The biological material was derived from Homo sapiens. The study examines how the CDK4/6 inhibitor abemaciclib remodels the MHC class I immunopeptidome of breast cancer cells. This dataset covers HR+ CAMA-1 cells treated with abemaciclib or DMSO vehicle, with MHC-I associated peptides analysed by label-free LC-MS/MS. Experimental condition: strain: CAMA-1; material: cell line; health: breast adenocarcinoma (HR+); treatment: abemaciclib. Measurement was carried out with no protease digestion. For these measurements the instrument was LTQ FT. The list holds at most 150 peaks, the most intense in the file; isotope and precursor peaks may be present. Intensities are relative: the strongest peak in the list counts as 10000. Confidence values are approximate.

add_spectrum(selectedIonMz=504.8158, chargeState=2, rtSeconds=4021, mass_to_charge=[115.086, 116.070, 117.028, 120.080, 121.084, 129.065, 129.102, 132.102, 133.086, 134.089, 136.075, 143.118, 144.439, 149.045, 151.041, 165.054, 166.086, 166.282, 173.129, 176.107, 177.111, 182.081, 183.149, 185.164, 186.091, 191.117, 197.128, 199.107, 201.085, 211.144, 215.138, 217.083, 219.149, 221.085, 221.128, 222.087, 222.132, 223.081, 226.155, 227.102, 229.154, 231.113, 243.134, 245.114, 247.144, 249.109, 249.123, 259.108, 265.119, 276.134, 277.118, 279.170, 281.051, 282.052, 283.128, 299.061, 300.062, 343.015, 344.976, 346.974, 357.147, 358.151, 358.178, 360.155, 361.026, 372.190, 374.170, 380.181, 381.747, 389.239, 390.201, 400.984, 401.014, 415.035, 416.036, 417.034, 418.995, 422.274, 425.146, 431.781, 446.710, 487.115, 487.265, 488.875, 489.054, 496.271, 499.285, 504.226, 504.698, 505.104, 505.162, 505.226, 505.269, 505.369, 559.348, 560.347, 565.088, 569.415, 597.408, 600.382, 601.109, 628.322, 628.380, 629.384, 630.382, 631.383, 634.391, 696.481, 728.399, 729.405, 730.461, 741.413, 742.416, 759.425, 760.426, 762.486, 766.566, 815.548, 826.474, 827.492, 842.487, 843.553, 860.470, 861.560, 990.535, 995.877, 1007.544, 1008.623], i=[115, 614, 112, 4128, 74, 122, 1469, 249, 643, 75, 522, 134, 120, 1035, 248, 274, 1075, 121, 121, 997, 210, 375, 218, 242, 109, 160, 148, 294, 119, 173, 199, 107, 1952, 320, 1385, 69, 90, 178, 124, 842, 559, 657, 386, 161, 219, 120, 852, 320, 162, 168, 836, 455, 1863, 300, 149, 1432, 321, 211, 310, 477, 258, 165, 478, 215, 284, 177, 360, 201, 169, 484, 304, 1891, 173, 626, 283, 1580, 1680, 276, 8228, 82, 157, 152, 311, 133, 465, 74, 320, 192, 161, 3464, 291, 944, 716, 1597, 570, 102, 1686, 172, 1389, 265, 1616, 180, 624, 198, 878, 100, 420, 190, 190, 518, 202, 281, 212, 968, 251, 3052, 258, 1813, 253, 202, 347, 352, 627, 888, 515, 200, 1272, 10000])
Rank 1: FVKKIGGIF (prob. 98%)
Modified residues: none; Formula: C51H81N11O10; Error: +0.3 ppm; Bonds covered: 5 of 8; Protein match: Sterol carrier protein 2 (SCP2, P22307); Position in protein: 451-459; Measured neutral mass: 1007.617 Da
Fragment assignments:
166.09 y1 +F
279.17 y2 +I
634.39 y6
762.49 y7 +K
381.75 y7^2+
861.56 y8 +V
247.14 b2 +FV
730.46 b7
422.27 b8^2+ +I
219.15 a2
1008.62 precursor
120.08 F immonium
121.08 F immonium isotope